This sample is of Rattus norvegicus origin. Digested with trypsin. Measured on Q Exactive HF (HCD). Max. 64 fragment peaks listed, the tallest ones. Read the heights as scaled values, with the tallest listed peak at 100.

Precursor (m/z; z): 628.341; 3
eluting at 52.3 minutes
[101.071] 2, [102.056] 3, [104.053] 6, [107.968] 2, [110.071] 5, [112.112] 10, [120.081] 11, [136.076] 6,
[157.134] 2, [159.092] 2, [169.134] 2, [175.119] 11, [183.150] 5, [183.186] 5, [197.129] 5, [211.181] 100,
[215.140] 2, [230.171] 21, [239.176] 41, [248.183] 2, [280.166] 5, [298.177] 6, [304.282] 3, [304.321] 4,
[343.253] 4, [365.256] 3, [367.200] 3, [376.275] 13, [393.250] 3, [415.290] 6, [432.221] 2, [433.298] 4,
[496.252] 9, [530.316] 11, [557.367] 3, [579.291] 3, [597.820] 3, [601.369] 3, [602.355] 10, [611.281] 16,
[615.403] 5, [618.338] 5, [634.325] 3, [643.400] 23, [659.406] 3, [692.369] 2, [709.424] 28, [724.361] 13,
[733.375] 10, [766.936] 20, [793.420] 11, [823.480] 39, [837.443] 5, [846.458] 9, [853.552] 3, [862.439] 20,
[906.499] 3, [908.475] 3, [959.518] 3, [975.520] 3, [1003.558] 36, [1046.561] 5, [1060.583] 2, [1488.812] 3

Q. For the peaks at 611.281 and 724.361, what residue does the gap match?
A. Between the peaks lies a gap of 113.080, matching leucine or isoleucine (L/I), for which the residue mass is 113.084.

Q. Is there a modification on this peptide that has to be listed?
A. Yes, the peptide has a TMT 6/10/11-plex tag on the N-terminus and deamidation on N10.

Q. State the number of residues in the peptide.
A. It has 14 residues.

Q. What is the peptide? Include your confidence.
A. (tmt)-MQLMELAILN(deam)GTYR
Est. probability: 99%

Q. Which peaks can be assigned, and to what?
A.
- immonium Q, 101.071
- immonium E, 102.056
- immonium M, 104.053
- immonium Y, 136.076
- y1, 175.119
- cleaved tag, 230.171
- y4, 496.252
- b3, 602.355
- y5, 611.281
- y6, 724.361
- y7, 837.443
- b5, 862.439
- y8, 908.475
- b6, 975.520
- y9-H2O, 1003.558
- b7, 1046.561

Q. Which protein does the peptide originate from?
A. KH domain-containing RNA-binding protein QKI (Qki, Q91XU1), residues 192 to 205; the same sequence is also encoded elsewhere (other genes: 1).

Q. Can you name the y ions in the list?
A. y1, y4, y5, y6, y7 and y8.

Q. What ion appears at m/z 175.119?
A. At m/z 175.119 the ion is y1, which denotes the last residue (R), charge 1+.